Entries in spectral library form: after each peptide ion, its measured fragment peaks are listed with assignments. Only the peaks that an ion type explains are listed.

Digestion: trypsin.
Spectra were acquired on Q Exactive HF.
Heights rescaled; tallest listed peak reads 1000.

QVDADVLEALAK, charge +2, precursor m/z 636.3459
productMz 88.040 | RelativeIntensity 128 | annotation immonium D; productMz 101.071 | RelativeIntensity 201 | annotation a1; productMz 102.055 | RelativeIntensity 206 | annotation immonium E; productMz 129.102 | RelativeIntensity 473 | annotation y1-H2O; productMz 130.086 | RelativeIntensity 267 | annotation y1-NH3; productMz 147.113 | RelativeIntensity 491 | annotation y1; productMz 200.139 | RelativeIntensity 1000 | annotation a2; productMz 201.123 | RelativeIntensity 106 | annotation y2-NH3; productMz 210.123 | RelativeIntensity 180 | annotation b2-H2O; productMz 211.107 | RelativeIntensity 388 | annotation b2-NH3
productMz 218.150 | RelativeIntensity 435 | annotation y2; productMz 228.134 | RelativeIntensity 239 | annotation b2; productMz 302.098 | RelativeIntensity 398 | annotation internal-DAD; productMz 314.171 | RelativeIntensity 259 | annotation internal-LEA; productMz 325.150 | RelativeIntensity 174 | annotation b3-H2O; productMz 326.134 | RelativeIntensity 487 | annotation b3-NH3; productMz 331.234 | RelativeIntensity 226 | annotation y3; productMz 385.206 | RelativeIntensity 79 | annotation internal-EALA; productMz 397.170 | RelativeIntensity 172 | annotation b4-NH3; productMz 401.165 | RelativeIntensity 135 | annotation internal-VDAD
productMz 402.272 | RelativeIntensity 316 | annotation y4; productMz 457.227 | RelativeIntensity 72 | annotation internal-DVLE; productMz 511.213 | RelativeIntensity 206 | annotation b5-H2O; productMz 512.197 | RelativeIntensity 219 | annotation b5-NH3; productMz 531.312 | RelativeIntensity 281 | annotation y5; productMz 610.284 | RelativeIntensity 191 | annotation b6-H2O; productMz 627.341 | RelativeIntensity 207 | annotation p-H2O++; productMz 644.398 | RelativeIntensity 410 | annotation y6; productMz 723.369 | RelativeIntensity 120 | annotation b7-H2O; productMz 743.465 | RelativeIntensity 192 | annotation y7
productMz 852.404 | RelativeIntensity 190 | annotation b8-H2O; productMz 858.490 | RelativeIntensity 207 | annotation y8; productMz 923.445 | RelativeIntensity 225 | annotation b9-H2O; productMz 929.525 | RelativeIntensity 120 | annotation y9; productMz 1036.531 | RelativeIntensity 63 | annotation b10-H2O; productMz 1044.553 | RelativeIntensity 208 | annotation y10
Match confidence: confident

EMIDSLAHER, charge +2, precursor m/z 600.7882
productMz 84.045 | RelativeIntensity 50 | annotation immonium E-H2O; productMz 86.097 | RelativeIntensity 1000 | annotation immonium L/I; productMz 102.055 | RelativeIntensity 84 | annotation a1; productMz 104.053 | RelativeIntensity 77 | annotation immonium M; productMz 110.072 | RelativeIntensity 88 | annotation immonium H; productMz 112.087 | RelativeIntensity 33 | annotation immonium R-NH3; productMz 157.133 | RelativeIntensity 36 | annotation internal-LA-CO; productMz 158.092 | RelativeIntensity 44 | annotation y1-NH3; productMz 173.128 | RelativeIntensity 51 | annotation internal-SL-CO; productMz 175.119 | RelativeIntensity 330 | annotation y1
productMz 183.113 | RelativeIntensity 48 | annotation internal-SL-H2O; productMz 185.129 | RelativeIntensity 72 | annotation internal-LA; productMz 201.123 | RelativeIntensity 216 | annotation internal-SL; productMz 203.066 | RelativeIntensity 26 | annotation internal-DS; productMz 229.118 | RelativeIntensity 175 | annotation internal-ID; productMz 233.095 | RelativeIntensity 407 | annotation a2; productMz 243.080 | RelativeIntensity 49 | annotation b2-H2O; productMz 261.090 | RelativeIntensity 212 | annotation b2; productMz 267.109 | RelativeIntensity 28 | annotation internal-HE; productMz 286.151 | RelativeIntensity 35 | annotation y2-H2O
productMz 298.138 | RelativeIntensity 43 | annotation internal-IDS-H2O; productMz 304.161 | RelativeIntensity 67 | annotation y2; productMz 316.151 | RelativeIntensity 31 | annotation internal-IDS; productMz 356.160 | RelativeIntensity 38 | annotation b3-H2O; productMz 356.691 | RelativeIntensity 38 | annotation y6++; productMz 414.202 | RelativeIntensity 35 | annotation y7++; productMz 424.192 | RelativeIntensity 40 | annotation y3-NH3; productMz 441.220 | RelativeIntensity 126 | annotation y3; productMz 470.744 | RelativeIntensity 31 | annotation y8++; productMz 512.257 | RelativeIntensity 243 | annotation y4
productMz 625.343 | RelativeIntensity 98 | annotation y5; productMz 712.373 | RelativeIntensity 302 | annotation y6; productMz 809.391 | RelativeIntensity 40 | annotation y7-H2O; productMz 810.378 | RelativeIntensity 46 | annotation y7-NH3; productMz 827.400 | RelativeIntensity 436 | annotation y7; productMz 940.482 | RelativeIntensity 208 | annotation y8
Match confidence: confident